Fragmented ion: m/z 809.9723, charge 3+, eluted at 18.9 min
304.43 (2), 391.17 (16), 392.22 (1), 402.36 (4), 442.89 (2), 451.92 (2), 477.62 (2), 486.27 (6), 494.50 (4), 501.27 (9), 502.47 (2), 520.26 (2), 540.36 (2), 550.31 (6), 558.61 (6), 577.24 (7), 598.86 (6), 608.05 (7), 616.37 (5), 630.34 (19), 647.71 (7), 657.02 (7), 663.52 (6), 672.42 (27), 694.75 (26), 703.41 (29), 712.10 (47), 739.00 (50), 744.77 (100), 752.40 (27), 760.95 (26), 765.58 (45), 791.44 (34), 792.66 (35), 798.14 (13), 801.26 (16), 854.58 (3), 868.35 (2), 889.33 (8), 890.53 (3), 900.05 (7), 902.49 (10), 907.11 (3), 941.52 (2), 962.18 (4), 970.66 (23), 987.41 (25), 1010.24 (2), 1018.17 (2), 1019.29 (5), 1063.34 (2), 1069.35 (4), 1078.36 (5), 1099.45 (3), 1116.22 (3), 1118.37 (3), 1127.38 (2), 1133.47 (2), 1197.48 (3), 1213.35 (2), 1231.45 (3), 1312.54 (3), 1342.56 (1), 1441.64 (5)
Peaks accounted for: 739.00: y14-H3PO4^2, 712.10: b11-H2O^2, 765.58: b13-H3PO4^2, 703.41: y7-H3PO4, 672.42: b11-H3PO4^2, 987.41: y9, 970.66: b17-H3PO4^2, 630.34: b4, 391.17: y3, 801.26: y7, 501.27: b3, 889.33: y9-H3PO4, 577.24: y5, 647.71: b10-H2O^2, 900.05: y16^2, 558.61: y10^2, 1078.36: b19-H3PO4^2, 616.37: y11^2, 1441.64: b11, 1019.29: b17^2, 1069.35: b8, 1099.45: b9-H3PO4, 1118.37: b19-H2O^2, 1312.54: b10, 1231.45: y11, 1197.48: b9, 520.26: y4, 1133.47: y11-H3PO4, 502.47: b3+i, 392.22: y3+i
ID: (+229.16)-GDVEGS(+79.97)QSQDEGEGS(+79.97)GESER (low); alternatively (+229.16)-GDVEGSQS(+79.97)QDEGEGS(+79.97)GESER (low)
The peaks do not settle the modification site.
Protein: Structural maintenance of chromosomes protein 3 (SMC3, Q9UQE7); Species: Homo sapiens

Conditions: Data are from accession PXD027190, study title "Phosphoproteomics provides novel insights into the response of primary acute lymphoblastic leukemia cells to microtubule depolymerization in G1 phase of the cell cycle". Sample organism: Homo sapiens. Sample conditions: strain: ALL-5 primary acute lymphoblastic leukemia cells; material: cells (G1 phase, elutriated); health: acute lymphoblastic leukemia; medium: Iscove's Modified Dulbecco's Medium with supplements; extract: phosphopeptide enriched (TiO2 and Fe-NTA). Digestion protease: trypsin. Instrument | Orbitrap Fusion Lumos. Fragment tolerance: 0.5 m/z.